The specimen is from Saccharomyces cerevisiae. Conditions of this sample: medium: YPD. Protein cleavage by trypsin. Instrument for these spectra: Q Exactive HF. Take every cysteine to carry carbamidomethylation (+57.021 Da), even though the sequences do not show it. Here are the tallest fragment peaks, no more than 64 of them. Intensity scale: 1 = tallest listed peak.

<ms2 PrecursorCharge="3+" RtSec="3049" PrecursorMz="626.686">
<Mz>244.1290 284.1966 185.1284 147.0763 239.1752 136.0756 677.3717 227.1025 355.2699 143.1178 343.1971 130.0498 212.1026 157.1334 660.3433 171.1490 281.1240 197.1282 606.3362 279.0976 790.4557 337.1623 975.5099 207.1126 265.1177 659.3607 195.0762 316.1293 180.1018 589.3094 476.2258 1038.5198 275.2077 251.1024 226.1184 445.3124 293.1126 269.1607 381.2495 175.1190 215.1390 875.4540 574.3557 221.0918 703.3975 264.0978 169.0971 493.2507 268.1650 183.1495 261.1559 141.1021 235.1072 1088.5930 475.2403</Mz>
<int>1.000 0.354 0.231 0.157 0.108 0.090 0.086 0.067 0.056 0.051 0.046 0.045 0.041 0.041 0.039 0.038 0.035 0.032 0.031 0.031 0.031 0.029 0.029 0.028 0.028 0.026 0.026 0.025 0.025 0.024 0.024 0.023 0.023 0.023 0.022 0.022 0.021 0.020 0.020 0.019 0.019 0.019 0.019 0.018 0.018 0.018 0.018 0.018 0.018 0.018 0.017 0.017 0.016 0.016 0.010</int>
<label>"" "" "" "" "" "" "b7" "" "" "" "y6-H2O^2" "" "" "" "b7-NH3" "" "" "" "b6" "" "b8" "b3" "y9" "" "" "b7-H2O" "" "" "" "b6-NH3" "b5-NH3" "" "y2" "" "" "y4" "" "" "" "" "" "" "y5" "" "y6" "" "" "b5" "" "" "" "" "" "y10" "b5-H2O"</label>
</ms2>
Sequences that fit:
* QAHVGIALLNGTEEGLKK (90%)
PTMs: none
Theoretical neutral mass: 1877.0371 Da
Explained intensity: 15%
Bonds covered: 10 of 17